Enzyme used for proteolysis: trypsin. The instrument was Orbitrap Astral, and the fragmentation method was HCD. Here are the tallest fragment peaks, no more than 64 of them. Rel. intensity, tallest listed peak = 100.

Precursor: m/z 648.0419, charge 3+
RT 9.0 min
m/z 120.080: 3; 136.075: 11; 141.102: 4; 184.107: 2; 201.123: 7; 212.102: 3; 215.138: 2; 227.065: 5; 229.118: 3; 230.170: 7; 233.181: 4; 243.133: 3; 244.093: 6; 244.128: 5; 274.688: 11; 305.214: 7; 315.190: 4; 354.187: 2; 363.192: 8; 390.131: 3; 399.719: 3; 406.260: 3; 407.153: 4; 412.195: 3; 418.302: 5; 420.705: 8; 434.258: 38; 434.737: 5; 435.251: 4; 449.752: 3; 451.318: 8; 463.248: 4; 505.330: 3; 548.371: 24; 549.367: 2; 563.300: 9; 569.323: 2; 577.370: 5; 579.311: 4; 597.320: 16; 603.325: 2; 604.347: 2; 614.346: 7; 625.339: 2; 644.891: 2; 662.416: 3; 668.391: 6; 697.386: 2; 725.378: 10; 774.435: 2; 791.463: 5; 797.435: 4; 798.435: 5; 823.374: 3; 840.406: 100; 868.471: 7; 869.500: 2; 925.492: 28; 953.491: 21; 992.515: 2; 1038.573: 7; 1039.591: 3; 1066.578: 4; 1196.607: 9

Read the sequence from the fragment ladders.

The precursor is at m/z 648.0419, its charge is 3+, and its neutral mass is 1941.104 Da.

y ions: C-terminus first, starting mass water plus a proton (19.018):
y1 451.318: +432.300 = K(+304.21)
y2 548.371: +97.053 = P
y3 662.416: +114.045 = N
y4 791.463: +129.047 = E
Remaining mass between the last y ion and MH+: 1150.65 = an unread stretch

b ladder, starting at 1.007 for a proton, read from the N-terminus:
b1 418.302: +417.295 = L/I with the terminal +304.21
b2 505.330: +87.028 = S
b3 668.391: +163.061 = Y
b4 797.435: +129.044 = E
b5 868.471: +71.036 = A
b6 925.492: +57.021 = G
b7 1038.573: +113.081 = L/I

The complement of y 791.463 lies 113.08 from b 1038.573: L/I

Result: [TMTpro]-ISYEAGILENPK[TMTpro], 1941.107 Da (calculated). Note that the steps do not separate L from I.

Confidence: 0.99
Marked peaks: y1 at 451.318, y2 at 548.371, y2++ at 274.688, y3 at 662.416, y4 at 791.463, b1 at 418.302, b2 at 505.330, b3 at 668.391, b4 at 797.435, b5 at 868.471, b6 at 925.492, b7 at 1038.573, y4-NH3 at 774.435, Imm-Y at 136.075, intact tag at 305.214